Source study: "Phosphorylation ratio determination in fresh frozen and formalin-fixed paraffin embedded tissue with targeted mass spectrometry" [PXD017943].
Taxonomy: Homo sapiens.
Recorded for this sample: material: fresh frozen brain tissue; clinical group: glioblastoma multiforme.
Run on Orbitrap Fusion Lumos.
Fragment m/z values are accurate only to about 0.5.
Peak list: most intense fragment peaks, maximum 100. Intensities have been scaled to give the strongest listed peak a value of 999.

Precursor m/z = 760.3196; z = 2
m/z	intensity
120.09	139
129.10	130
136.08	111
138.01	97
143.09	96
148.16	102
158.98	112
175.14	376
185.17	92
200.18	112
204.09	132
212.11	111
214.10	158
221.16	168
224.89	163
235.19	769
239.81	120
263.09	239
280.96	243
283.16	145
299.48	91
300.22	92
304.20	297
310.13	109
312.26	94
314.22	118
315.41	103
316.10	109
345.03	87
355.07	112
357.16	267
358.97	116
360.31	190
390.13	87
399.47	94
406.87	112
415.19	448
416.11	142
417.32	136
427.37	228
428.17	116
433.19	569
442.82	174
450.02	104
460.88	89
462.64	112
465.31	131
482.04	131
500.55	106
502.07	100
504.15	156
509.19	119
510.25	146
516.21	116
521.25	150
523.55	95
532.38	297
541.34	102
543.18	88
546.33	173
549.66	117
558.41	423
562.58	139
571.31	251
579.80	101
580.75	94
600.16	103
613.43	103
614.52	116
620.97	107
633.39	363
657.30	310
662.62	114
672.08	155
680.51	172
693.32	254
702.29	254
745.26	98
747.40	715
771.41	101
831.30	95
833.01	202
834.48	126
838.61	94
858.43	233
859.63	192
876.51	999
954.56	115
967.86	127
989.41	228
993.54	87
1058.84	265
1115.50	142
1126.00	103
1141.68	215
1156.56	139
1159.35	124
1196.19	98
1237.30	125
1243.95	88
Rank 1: DFTS(+79.97)LENTVEER [85%]; else DFT(+79.97)SLENTVEER [15%]
Chemical formula: C60H95N16O28P
Calculated monoisotopic mass: 1518.6239 Da
Precursor mass error: +0.5 ppm
Explained intensity: 35%
Taxon: Homo sapiens
Residues whose order the peaks leave open: D1-F2, S4-L5, V9-E10
Ion assignments (best match):
120.09  imm F
175.14  y1
235.19  a2
263.09  b2
304.20  y2
415.19  y3-H2O
416.11  y3-H2O isotope
433.19  y3 or b4-H3PO4
532.38  y4
546.33  b5-H3PO4
633.39  y5
747.40  y6
858.43  y7-H2O
876.51  y7
989.41  b9-H3PO4 or y8
1156.56  y9